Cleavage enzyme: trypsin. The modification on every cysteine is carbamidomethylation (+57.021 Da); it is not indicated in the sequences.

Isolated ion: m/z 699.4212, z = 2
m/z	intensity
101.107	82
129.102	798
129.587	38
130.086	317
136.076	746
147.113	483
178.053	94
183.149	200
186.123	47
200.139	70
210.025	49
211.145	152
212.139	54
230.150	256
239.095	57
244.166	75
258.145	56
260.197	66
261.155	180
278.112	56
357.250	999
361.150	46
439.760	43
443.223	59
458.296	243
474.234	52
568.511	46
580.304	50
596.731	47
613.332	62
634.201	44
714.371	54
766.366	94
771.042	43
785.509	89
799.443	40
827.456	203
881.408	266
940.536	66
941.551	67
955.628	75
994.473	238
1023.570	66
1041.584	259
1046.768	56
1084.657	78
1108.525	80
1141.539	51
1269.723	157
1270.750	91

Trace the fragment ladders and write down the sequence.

The uncharged mass of the precursor at m/z 699.4212 (2+) is 1396.828 Da.

y series, reading in from the C-terminus, initial value water plus a proton (19.018):
y1 147.113: +128.095 = K
y2 260.197: +113.084 = L/I
y3 357.250: +97.053 = P
y4 458.296: +101.046 = T
y? 785.509: +327.213 = a gap (residues unknown)
y? 955.628: +170.119 = possibly A + V, or G + L/I (order not shown)
y? 1084.657: +129.029 = E
y? 1269.723: +185.066 = possibly A + N, or G + Q (order not shown)
What is left from the last y ion to MH+: 128.11 = K

We read the b series from the N-terminus, starting from a proton (1.007):
b2 186.123: +185.116 = possibly G + K (order not shown)
b4 443.223: +257.100 = possibly A + W, or C(+57.02) + P, or E + Q (order not shown)
b6 613.332: +170.109 = possibly A + V, or G + L/I (order not shown)
b7 714.371: +101.039 = T
b8 827.456: +113.085 = L/I
b9 940.536: +113.080 = L/I
b10 1041.584: +101.048 = T
Subtract the last b ion from the whole peptide (MH+, less water): 338.24 = a gap (residues unknown)

b 186.123 plus y 1269.723 differs from the neutral mass plus two protons by 57.00 = G
b 186.123 plus y 1084.657 differs from the neutral mass plus two protons by 128.06 = Q

Reading, N- to C-terminus: KGQE{170.109}TLLTPLK (unresolved stretches are given as masses). Leu and Ile weigh the same, so both are written L.

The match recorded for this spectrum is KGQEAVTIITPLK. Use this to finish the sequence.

AV weighs 170.106, for the gap of 170.109.
Its calculated mass is 1396.829 Da, and the precursor gives 1396.828.

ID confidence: 99%
Fragment assignments:
ion	m/z
y_1	147.113
y_2	260.197
y_3	357.250
y_4	458.296
y_7	785.509
y_9	955.628
y_10	1084.657
y_12	1269.723
b_2	186.123
b_4	443.223
b_6	613.332
b_7	714.371
b_8	827.456
b_9	940.536
b_10	1041.584
y_1-H2O	129.102
y_1-NH3	130.086
b_10-H2O	1023.570
a_1	101.107
int. PL-CO	183.149
int. PL	211.145